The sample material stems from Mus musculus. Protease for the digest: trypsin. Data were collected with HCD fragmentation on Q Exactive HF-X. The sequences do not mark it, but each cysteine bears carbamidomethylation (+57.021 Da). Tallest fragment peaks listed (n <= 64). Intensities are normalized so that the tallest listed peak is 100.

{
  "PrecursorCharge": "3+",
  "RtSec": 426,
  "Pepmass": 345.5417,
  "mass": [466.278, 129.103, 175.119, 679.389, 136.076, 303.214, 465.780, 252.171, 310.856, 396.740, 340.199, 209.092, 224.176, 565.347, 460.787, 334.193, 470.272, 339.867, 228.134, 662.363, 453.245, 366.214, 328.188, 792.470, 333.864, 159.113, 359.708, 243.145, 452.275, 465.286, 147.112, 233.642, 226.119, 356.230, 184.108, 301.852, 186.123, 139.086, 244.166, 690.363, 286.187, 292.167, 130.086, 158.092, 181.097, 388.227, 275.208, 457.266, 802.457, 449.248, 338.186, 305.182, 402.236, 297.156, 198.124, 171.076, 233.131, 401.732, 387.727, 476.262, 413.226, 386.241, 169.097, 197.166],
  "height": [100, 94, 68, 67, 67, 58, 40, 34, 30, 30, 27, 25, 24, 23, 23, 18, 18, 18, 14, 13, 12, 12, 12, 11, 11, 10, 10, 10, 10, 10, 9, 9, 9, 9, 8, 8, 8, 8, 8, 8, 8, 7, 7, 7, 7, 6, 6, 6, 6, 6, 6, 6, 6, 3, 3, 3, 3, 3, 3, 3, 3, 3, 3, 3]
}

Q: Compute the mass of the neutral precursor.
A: It is 1033.603 Da, since (m/z − 1.00728) × 3 gives that value.

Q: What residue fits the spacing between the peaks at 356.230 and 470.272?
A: The distance between the peaks is 114.042, which fits the residue mass of asparagine (N), 114.043.

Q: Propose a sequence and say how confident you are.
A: NKINVYKR
Reliability: firm

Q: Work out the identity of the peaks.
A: 175.119 -> y1, 303.214 -> y2, 466.278 -> y3, 233.642 -> y3 2+, 565.347 -> y4, 679.389 -> y5, 340.199 -> y5 2+, 792.470 -> y6, 396.740 -> y6 2+, 460.787 -> y7 2+, 243.145 -> b2, 356.230 -> b3, 470.272 -> b4, 158.092 -> y1-NH3, 286.187 -> y2-NH3, 449.248 -> y3-NH3, 662.363 -> y5-NH3, 388.227 -> y6-NH3 2+, 452.275 -> y7-NH3 2+, 226.119 -> b2-NH3, 453.245 -> b4-NH3, 339.867 -> precursor-NH3 3+, 228.134 -> internal-IN, 292.167 -> internal-YK, 136.076 -> immonium Y